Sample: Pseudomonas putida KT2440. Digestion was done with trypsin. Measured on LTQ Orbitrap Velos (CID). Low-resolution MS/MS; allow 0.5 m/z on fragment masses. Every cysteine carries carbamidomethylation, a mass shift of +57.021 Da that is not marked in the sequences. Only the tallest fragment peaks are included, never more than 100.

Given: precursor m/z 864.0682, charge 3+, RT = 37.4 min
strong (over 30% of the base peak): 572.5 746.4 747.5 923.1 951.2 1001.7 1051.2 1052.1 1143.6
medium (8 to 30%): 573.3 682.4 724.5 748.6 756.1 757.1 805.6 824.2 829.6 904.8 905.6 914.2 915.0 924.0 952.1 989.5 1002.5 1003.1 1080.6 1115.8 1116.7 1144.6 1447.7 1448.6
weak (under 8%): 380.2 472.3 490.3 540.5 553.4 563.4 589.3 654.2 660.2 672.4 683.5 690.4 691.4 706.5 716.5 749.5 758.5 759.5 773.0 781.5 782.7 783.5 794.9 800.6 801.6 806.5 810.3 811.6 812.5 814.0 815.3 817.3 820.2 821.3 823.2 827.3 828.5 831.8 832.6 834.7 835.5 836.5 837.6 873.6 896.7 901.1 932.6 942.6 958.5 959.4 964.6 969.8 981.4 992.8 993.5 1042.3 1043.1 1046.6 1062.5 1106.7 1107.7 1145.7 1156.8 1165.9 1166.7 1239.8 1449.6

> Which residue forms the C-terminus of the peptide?
Lysine, K.

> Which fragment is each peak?
746.4 → y7+
932.6 → y9+
989.5 → y10+
1046.6 → y11+
1143.6 → y12+
572.5 → y12++
756.1 → y15++
805.6 → y16++
951.2 → y18++
1001.7 → y19++
1051.2 → y20++
1115.8 → y21++
490.3 → b5+
589.3 → b6+
690.4 → b7+
981.4 → b9+
1447.7 → b13+
724.5 → b13++
773.0 → b14++
873.6 → b17++
923.1 → b18++
1062.5 → b10-H2O+
914.2 → b18-H2O++
1080.6 → b21++ or b10+
691.4 → b7+ isotope
747.5 → y7+ isotope
1144.6 → y12+ isotope
1448.6 → b13+ isotope

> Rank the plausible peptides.
GDSTEVTYQVHTEPGGSVPAM[+15.9949]VANK
Match confidence: almost certain

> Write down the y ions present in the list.
y7, y9, y10, y11, y12, y15, y16, y18, y19, y20 and y21.